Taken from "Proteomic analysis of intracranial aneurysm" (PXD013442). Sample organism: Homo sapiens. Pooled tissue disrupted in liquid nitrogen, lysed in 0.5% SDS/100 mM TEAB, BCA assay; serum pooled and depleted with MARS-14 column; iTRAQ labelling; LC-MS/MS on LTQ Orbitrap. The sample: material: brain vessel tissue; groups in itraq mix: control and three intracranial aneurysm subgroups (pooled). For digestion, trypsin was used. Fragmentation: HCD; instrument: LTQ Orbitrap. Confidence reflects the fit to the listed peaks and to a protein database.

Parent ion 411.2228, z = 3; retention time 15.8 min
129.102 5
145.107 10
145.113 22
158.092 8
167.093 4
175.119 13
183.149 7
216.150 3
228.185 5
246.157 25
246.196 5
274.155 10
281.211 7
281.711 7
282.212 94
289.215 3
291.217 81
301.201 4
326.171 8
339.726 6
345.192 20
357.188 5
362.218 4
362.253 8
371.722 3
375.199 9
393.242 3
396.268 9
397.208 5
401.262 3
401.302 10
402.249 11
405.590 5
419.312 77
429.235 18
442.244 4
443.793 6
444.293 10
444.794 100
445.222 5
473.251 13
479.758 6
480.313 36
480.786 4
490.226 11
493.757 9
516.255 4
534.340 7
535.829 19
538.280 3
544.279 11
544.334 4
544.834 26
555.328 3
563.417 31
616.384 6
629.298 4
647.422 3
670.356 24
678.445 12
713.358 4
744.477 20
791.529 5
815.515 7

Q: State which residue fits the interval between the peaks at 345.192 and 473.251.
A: Observed difference: 128.059. Matching residue: glutamine (Q). Residue mass: 128.059.

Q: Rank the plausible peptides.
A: [+144.1021]-AEQLRDEAR
Conf.: 99%

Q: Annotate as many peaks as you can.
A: 246.157: y2, 345.192: b2, 429.235: b6 2+, 473.251: b3, 175.119: y1, 490.226: y4, 493.757: b7 2+, 375.199: y3, 158.092: y1-NH3, 357.188: y3-H2O, 629.298: y5-NH3, 216.150: b1, 371.722: b5 2+